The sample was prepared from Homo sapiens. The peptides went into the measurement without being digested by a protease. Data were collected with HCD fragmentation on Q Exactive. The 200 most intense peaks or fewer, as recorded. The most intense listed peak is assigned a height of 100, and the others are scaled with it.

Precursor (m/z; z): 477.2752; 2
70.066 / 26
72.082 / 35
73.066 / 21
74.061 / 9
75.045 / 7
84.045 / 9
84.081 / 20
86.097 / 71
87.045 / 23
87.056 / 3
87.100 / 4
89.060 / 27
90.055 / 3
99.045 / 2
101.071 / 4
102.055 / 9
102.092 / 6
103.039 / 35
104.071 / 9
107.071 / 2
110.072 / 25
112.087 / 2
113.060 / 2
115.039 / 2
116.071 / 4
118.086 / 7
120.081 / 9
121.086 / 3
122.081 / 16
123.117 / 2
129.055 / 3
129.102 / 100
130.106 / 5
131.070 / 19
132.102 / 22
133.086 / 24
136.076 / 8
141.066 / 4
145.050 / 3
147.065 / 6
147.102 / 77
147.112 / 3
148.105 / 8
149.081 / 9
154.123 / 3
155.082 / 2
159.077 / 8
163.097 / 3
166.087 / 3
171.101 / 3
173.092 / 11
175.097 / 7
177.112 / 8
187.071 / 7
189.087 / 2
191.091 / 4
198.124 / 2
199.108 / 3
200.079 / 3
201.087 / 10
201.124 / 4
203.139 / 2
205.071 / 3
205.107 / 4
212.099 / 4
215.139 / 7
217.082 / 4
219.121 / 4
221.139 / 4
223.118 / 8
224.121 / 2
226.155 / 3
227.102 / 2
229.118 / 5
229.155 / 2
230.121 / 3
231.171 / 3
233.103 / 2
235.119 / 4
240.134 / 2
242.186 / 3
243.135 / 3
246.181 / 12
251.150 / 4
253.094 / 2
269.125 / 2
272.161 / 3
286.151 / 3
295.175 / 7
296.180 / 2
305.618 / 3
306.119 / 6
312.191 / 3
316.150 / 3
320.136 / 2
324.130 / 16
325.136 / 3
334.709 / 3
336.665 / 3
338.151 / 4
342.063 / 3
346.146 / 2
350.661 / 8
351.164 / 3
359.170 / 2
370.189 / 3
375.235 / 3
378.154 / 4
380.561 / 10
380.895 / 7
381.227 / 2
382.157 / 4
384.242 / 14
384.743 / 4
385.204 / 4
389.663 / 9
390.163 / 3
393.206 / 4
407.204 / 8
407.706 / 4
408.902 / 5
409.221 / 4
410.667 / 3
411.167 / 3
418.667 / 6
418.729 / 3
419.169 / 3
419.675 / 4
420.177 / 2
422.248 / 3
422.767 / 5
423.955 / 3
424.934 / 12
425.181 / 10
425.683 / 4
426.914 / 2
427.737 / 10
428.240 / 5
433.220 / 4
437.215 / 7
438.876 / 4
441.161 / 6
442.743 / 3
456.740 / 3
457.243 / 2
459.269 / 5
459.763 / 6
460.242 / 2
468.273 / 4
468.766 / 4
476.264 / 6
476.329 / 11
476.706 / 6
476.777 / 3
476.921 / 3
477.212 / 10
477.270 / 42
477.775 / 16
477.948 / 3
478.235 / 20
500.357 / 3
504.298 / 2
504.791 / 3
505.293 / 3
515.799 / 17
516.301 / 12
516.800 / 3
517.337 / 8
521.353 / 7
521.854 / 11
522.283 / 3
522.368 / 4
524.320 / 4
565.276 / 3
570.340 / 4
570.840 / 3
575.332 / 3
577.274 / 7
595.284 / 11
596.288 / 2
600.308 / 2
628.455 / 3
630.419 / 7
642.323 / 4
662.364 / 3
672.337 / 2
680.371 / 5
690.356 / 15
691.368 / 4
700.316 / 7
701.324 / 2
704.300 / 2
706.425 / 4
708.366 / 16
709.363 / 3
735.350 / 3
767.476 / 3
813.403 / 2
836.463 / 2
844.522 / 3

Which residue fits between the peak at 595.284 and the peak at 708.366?
The spacing of 113.082 matches leucine or isoleucine (L/I), whose residue mass is 113.084.

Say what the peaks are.
118.09 (y1 +V); 246.18 (y2 +K); 517.34 (y5 +GTL); 630.42 (y6 +L); 767.48 (y7 +H); 384.24 (y7^2); 187.07 (b2 +GE); 324.13 (b3 +H); 437.22 (b4 +L); 595.28 (b6 +GT); 708.37 (b7 +L); 836.46 (b8 +K); 229.16 (y2-17); 375.24 (y7-18^2); 306.12 (b3-18); 577.27 (b6-18); 690.36 (b7-18); 159.08 (a2); 409.22 (a4); 680.37 (a7); 468.27 (precursor-18^2); 468.77 (precursor-17^2); 272.16 (LGT internal); 72.08 (immonium V); 74.06 (immonium T); 84.05 (immonium E-18); 84.08 (immonium K-17); 86.10 (immonium L/I); 102.06 (immonium E); 110.07 (immonium H); 87.10 (immonium L/I 13C); 325.14 (b3 13C); 384.74 (y7^2 13C); 596.29 (b6 13C); 709.36 (b7 13C)

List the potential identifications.
GEHLGTLKV, high, 99%

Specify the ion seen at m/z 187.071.
The signal at m/z 187.071 is annotated b2: the first 2 residues (GE), charge 1+.